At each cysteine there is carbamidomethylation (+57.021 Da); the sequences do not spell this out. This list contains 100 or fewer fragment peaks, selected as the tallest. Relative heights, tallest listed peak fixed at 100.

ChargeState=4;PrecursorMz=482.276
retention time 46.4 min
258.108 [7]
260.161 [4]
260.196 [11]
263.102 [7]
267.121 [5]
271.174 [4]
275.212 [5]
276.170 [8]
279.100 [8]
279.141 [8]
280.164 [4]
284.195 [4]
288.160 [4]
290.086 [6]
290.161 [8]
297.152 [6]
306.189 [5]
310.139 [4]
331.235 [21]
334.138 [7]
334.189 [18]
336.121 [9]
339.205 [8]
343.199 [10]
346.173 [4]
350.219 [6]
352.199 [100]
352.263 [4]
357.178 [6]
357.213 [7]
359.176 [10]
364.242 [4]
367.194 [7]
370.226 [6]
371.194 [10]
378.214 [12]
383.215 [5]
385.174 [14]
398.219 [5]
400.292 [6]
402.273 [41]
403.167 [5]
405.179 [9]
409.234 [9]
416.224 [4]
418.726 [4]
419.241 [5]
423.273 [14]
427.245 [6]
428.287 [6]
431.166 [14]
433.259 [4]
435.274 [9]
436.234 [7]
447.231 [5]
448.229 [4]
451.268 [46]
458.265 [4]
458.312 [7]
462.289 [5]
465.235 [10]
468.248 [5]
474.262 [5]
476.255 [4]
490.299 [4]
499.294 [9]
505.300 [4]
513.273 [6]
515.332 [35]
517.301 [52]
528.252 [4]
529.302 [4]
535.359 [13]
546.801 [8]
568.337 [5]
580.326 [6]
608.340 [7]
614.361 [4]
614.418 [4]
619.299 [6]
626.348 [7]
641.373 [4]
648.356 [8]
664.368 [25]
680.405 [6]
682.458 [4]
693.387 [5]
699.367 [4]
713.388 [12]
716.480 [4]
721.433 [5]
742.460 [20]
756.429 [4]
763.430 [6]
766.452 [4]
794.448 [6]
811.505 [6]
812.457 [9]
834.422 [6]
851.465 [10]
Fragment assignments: y2+ = 260.196, y3+ = 331.235, y4+ = 402.273, y5+ = 517.301, y6+ = 664.368, y7+ = 763.430, b3+ = 352.199, b4+ = 451.268, y5-H2O+ = 499.294, b3-H2O+ = 334.189, b4-H2O+ = 433.259, a4+ = 423.273, internal-DAA = 258.108, internal-IHV = 350.219, internal-DAAL = 371.194, internal-PTGE = 385.174, internal-FDAA = 405.179, internal-KLSV = 428.287, internal-EKLS = 458.265, internal-PTGEK = 513.273
Match: TIHVPTGEKLSVFDAALK
Chance of being right: 90%
Alternative assignments: none close
Molecular formula: C88H144N22O26
Intensity explained: 43%
Bond coverage: 8 of 17
Order not fixed by the main ion series: T1-H3, P5-S11, L17-K18

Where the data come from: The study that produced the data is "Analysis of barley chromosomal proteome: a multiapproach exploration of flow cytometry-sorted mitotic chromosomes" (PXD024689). The specimen is from Hordeum vulgare. Recorded for this sample: strain: Morex. The peptides come from proteins digested with trypsin. Spectra were acquired on maXis.